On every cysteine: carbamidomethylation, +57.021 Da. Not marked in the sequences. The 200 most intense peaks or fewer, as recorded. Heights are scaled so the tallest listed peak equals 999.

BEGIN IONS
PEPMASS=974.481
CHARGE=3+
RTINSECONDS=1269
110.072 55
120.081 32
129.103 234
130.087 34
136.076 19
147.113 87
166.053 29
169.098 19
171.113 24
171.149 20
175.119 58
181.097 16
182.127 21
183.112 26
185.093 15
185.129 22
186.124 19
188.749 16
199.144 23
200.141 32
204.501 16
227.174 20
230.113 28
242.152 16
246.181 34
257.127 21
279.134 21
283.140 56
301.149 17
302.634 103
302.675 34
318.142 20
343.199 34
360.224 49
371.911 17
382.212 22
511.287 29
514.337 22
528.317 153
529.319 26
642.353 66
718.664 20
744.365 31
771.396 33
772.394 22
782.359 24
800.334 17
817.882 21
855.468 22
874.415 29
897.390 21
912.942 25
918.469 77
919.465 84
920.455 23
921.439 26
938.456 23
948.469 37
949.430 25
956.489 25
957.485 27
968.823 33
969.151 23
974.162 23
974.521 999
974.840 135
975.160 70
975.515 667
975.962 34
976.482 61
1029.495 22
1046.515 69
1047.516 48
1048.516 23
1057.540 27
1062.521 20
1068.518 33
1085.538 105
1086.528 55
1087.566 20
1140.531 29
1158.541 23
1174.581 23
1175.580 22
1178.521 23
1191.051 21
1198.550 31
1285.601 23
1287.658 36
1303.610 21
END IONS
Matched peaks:
mz,ion
147.113,y1 +K
246.181,y2 +V
360.224,y3 +N
528.317,y5 +PA
642.353,y6 +N
771.396,y7 +E
918.469,y8 +F
1046.515,y9 +Q
1174.581,y10 +Q
1287.658,y11 +L
200.141,b2 +KA
948.469,b8
1085.538,b9 +H
744.365,b13 2+
817.882,b14 2+ +M(ox)
874.415,b15 2+ +L
938.456,b16 2+ +Q
1140.531,b19 2+ +QFE
129.103,y1-H2O
130.087,y1-NH3
343.199,y3-NH3
511.287,y5-NH3
1029.495,y9-NH3
182.127,b2-H2O
183.112,b2-NH3
1068.518,b9-NH3
1057.540,a9
968.823,precursor-NH3 3+
169.098,int. PA
185.093,int. PS
230.113,int. TQ
283.140,int. NPA
301.149,int. ATQ
110.072,imm(H)
120.081,imm(F)
136.076,imm(Y)
529.319,y5 13C
772.394,y7 13C
919.465,y8 13C
969.151,precursor-NH3 3+ 13C
1047.516,y9 13C
1048.516,y9 13C2
1175.580,y10 13C
Possible sequences:
- KATQLYENHPSAFM(ox)LQQFENPANVK (99%)
Formula: C130H197N35O40S
Calculated mass: 2920.4178 Da
Matched intensity: 39%
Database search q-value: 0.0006
Protein match: Cysteine synthase (LOC100835065, I1IVG1)
Taxon: Brachypodium distachyon
Observed mass: 2920.421 Da
Residues whose order the peaks leave open: K1-A2, T3-N8, P10-F13, P21-A22

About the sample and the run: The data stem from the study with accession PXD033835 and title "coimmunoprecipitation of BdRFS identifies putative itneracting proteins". The biological source of the sample is Brachypodium distachyon. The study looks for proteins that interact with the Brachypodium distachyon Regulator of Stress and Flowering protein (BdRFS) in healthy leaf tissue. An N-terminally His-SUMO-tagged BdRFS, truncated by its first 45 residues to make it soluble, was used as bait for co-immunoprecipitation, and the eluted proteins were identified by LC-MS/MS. Sample details: material: leaf; health: healthy; extract: co-immunoprecipitation eluate, in-gel trypsin digest. Digested with trypsin. These are HCD spectra acquired on Q Exactive HF.